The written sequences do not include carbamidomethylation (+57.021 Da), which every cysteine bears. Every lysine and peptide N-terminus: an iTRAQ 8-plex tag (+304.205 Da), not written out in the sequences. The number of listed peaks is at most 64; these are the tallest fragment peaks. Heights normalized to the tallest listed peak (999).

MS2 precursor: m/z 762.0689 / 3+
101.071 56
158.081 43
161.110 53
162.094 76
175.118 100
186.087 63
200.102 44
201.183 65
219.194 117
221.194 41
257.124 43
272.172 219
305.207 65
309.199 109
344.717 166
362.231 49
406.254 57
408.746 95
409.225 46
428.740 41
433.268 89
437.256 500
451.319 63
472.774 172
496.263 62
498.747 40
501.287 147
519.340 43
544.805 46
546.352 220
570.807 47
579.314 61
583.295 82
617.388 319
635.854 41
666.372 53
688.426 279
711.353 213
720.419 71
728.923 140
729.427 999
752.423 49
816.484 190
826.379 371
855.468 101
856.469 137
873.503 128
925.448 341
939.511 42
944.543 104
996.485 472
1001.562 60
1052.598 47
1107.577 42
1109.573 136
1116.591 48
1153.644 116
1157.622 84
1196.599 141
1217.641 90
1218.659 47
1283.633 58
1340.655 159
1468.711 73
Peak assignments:
- y1 +R, 175.118
- y2 +P, 272.172
- y3 +H, 409.225
- y4 +S, 496.263
- y5 +S, 583.295
- y6 +Q, 711.353
- y7 +D, 826.379
- y8 +V, 925.448
- y9 +A, 996.485
- y9²⁺, 498.747
- y10 +L, 1109.573
- y11 +S, 1196.599
- y12 +S, 1283.633
- y13 +G, 1340.655
- y15 +GA, 1468.711
- b1 +G, 362.231
- b2 +A, 433.268
- b3 +L, 546.352
- b4 +A, 617.388
- b5 +A, 688.426
- b6 +Q, 816.484
- b7 +G, 873.503
- b8 +A, 944.543
- b9 +G, 1001.562
- b7-NH3, 856.469
- b11-H2O, 1157.622
- int(QG), 186.087
- int(AQ), 200.102
- int(AQG), 257.124
- imm(Q), 101.071
Ranking:
1. GALAAQGAGSSLAVDQSSHPR - 0.99
Formula: C88[13C]7H158N31[15N]O33; Monoisotopic mass: 2283.1874 Da; Mass error: -1.1 ppm; Share of listed intensity explained: 53%; Cleavages seen: 20 of 20; Source protein: CSD domain-containing protein (PHATRDRAFT_46078, B7FZZ4); Species: Phaeodactylum tricornutum; Neutral mass: 2283.185 Da

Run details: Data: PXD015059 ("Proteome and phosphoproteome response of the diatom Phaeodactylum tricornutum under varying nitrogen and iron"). The sample originates from Phaeodactylum tricornutum. Experimental condition: material: cells. The protease here was trypsin. Note that the instrument was LTQ Orbitrap Velos.